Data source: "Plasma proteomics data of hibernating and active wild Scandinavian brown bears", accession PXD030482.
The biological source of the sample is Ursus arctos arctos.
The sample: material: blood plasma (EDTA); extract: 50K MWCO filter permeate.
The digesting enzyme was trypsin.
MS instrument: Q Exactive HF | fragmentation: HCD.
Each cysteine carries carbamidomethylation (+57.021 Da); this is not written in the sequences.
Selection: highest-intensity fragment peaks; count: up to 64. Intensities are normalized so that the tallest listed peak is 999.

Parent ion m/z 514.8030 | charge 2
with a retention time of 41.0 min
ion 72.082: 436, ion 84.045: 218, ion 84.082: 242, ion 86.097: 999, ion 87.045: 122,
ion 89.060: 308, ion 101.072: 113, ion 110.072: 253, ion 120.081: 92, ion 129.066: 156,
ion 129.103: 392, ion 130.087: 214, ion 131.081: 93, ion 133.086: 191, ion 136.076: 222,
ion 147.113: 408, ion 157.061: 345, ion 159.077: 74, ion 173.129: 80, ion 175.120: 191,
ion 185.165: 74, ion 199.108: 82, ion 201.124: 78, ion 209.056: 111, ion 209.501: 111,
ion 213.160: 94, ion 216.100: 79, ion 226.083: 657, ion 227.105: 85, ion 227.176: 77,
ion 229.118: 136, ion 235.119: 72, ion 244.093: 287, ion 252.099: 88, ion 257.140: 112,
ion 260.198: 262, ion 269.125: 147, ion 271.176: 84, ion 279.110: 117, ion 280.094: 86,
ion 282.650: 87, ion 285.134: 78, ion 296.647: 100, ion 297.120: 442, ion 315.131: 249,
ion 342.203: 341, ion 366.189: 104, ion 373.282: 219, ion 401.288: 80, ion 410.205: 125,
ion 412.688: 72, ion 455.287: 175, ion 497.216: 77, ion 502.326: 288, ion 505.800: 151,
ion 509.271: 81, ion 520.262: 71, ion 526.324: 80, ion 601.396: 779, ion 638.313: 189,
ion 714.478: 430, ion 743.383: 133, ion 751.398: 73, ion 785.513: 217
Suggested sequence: QS[Formyl]ALVELLK
Chance of being right: 0.45
Not ruled out: [Formyl]-QSALVELLK, probability 0.45
The doubt is over which residue is modified.
Peaks accounted for, assuming the first: V immonium at 72.082; E-H2O immonium at 84.045; K-NH3 immonium at 84.082; L/I immonium at 86.097; a1+ at 101.072; y1-H2O+ at 129.103; y1-NH3+ at 130.087; y1+ at 147.113; int. LV-CO at 185.165; int. VE-CO at 201.124; int. LV at 213.160; a2+ at 216.100; b2-H2O+ at 226.083; int. LL at 227.176; int. VE at 229.118; b2+ at 244.093; y2+ at 260.198; b3-H2O+ at 297.120; b3+ at 315.131; int. LVE at 342.203; y3+ at 373.282; b4-H2O+ at 410.205; int. LVEL at 455.287; y4+ at 502.326; p-H2O++ at 505.800; b5-H2O+ at 509.271; y5+ at 601.396; b6-H2O+ at 638.313; y6+ at 714.478; b7-H2O+ at 751.398; y7+ at 785.513